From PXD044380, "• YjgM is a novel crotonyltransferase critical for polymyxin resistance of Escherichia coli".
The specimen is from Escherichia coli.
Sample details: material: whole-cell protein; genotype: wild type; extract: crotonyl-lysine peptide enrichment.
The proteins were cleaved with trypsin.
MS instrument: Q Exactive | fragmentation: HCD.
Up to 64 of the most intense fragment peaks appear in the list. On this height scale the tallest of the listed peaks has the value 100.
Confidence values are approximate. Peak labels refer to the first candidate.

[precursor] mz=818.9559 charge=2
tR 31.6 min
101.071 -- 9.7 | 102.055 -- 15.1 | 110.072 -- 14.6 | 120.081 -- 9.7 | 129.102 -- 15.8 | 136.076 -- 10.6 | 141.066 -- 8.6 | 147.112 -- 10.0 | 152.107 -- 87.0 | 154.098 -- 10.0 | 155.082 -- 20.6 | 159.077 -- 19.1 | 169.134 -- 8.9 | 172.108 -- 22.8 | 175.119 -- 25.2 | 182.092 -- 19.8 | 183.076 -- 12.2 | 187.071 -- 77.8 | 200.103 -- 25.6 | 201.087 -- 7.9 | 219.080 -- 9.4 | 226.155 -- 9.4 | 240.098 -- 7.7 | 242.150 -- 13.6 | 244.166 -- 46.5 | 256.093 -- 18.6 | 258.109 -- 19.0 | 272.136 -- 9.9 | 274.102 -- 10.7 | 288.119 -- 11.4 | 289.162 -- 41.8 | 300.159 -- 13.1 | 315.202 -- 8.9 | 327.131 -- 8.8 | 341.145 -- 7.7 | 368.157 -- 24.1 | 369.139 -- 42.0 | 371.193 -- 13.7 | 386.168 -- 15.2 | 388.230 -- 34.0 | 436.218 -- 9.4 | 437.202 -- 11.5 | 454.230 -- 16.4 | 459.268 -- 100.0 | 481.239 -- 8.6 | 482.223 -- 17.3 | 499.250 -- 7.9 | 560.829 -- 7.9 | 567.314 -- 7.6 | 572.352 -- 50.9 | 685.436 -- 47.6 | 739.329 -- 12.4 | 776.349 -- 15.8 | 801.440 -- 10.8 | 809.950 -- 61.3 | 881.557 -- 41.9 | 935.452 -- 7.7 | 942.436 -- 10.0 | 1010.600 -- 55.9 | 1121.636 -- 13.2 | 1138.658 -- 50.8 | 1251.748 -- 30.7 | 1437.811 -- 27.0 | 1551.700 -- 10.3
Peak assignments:
175.119,y1 +R
289.162,y2 +N
388.230,y3 +V
459.268,y4 +A
572.352,y5 +I
685.436,y6 +L
881.557,y7 +K[Crotonyl]
1010.600,y8 +E
1138.658,y9 +Q
1251.748,y10 +L
1437.811,y12 +GE
200.103,b2 +QA
386.168,b4 +GE
499.250,b5 +L
272.136,y2-17
1121.636,y9-17
560.829,y9-18^2
182.092,b2-18
183.076,b2-17
240.098,b3-17
368.157,b4-18
369.139,b4-17
481.239,b5-18
482.223,b5-17
739.329,b7-17
935.452,b8-17
101.071,a1
172.108,a2
809.950,precursor-18^2
159.077,GE-28 internal
187.071,GE internal
242.150,LQ internal
258.109,QE internal
371.193,ELQ internal
436.218,QEK[Crotonyl]-18 internal
454.230,QEK[Crotonyl] internal
567.314,LQEK[Crotonyl] internal
102.055,Imm-E
Best candidate: QAGELQEK[Crotonyl]LIAVNR
Confidence: high
Error: +1.7 ppm
Intensity explained: 72%
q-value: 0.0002
From protein: Small ribosomal subunit protein uS5 (rpsE, P0A7W3)
Protein positions: 7-20
Measured neutral mass: 1635.897 Da
Order not shown by the fragments: Q1-A2, G3-E4